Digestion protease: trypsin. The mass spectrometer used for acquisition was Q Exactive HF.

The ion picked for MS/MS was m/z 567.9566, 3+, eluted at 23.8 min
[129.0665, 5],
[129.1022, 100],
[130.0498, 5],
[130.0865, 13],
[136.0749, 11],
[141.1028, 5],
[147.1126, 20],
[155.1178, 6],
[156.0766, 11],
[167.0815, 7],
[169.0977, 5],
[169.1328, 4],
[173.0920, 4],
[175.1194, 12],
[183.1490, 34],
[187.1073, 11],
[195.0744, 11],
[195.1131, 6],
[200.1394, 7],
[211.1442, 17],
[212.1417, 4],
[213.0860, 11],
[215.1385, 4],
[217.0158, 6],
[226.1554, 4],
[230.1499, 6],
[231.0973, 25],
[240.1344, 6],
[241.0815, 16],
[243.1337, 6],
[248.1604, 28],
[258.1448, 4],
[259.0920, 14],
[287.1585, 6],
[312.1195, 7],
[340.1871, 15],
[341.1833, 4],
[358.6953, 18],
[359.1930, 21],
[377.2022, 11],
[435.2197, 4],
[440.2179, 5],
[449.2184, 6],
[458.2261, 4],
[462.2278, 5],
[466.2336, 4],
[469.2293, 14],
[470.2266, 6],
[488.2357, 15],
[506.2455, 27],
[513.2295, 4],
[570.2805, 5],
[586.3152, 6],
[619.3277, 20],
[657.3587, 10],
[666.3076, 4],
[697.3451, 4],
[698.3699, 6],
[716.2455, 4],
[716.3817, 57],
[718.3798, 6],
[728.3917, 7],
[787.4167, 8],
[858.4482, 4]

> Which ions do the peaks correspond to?
- 147.1126: y1
- 248.1604: y2
- 377.2022: y3
- 506.2455: y4
- 619.3277: y5
- 716.3817: y6
- 358.6953: y6^2
- 787.4167: y7
- 858.4482: y8
- 259.0920: b2
- 458.2261: b4
- 586.3152: b5
- 129.1022: y1-H2O
- 130.0865: y1-NH3
- 230.1499: y2-H2O
- 359.1930: y3-H2O
- 488.2357: y4-H2O
- 698.3699: y6-H2O
- 241.0815: b2-H2O
- 312.1195: b3-H2O
- 440.2179: b4-H2O
- 697.3451: b6-H2O
- 449.2184: b8-H2O^2
- 231.0973: a2
- 141.1028: internal AP-CO
- 169.0977: internal AP
- 183.1490: internal PI-CO
- 200.1394: internal AK
- 211.1442: internal PI
- 215.1385: internal IE-CO
- 240.1344: internal AAP
- 243.1337: internal IE
- 258.1448: internal KE
- 340.1871: internal PIE
- 469.2293: internal PIEE

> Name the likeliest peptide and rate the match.
EEAKKEEAAPIEETK (0.99)

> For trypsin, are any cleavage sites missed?
2 altogether: after K4 and K5.